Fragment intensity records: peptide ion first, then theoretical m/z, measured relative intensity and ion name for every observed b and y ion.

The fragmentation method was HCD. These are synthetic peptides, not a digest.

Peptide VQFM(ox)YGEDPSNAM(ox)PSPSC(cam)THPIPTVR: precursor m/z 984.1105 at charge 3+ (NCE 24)
175.119 60 y1
228.134 450 b2
375.203 200 b3
472.288 180 y4
522.238 220 b4
540.785 20 y9++
632.827 210 y11++
676.343 30 y12++
682.425 180 y6
685.301 120 b5
724.869 639 y13++
742.323 30 b6
798.387 160 y14++
819.484 20 y7
833.906 90 y15++
871.365 80 b7
890.927 60 y16++
920.531 10 y8
934.443 30 y17++
982.969 999 y18++
986.392 160 b8
1040.483 240 y19++
1105.004 100 y20++
1133.515 440 y21++
1215.047 360 y22++
1264.647 70 y11
1284.520 20 b11
1288.564 120 y23++
1355.557 30 b12
1362.099 290 y24++
1448.731 140 y13
1502.593 50 b13

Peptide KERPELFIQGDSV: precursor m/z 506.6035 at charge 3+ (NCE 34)
118.086 719 y1
205.118 829 y2
258.145 10 b2
320.145 10 y3
320.674 30 b5++
377.216 140 b6++
414.246 100 b3
450.751 999 b7++
505.225 20 y5
507.293 719 b8++
571.322 280 b9++
599.833 100 b10++
640.341 140 b5
657.346 270 b11++
695.354 20 y12++
700.862 50 b12++
753.425 240 b6
765.378 30 y7
900.494 679 b7
1013.578 400 b8
1141.636 40 b9
1198.658 10 b10

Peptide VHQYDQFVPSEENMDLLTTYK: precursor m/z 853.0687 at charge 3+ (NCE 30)
147.113 90 y1
237.135 110 b2
310.176 110 y2
322.145 20 b5++
365.193 180 b3
386.175 70 b6++
411.224 140 y3
459.709 60 b7++
512.271 280 y4
528.257 80 b4
625.356 140 y5
643.283 160 b5
738.440 150 y6
770.864 639 y13++
771.342 999 b6
820.398 20 y14++
853.467 719 y7
918.410 959 b7
984.507 150 y8
1017.479 639 b8
1098.550 180 y9
1227.593 80 y10
1356.635 90 y11
1443.667 100 y12
1540.720 420 y13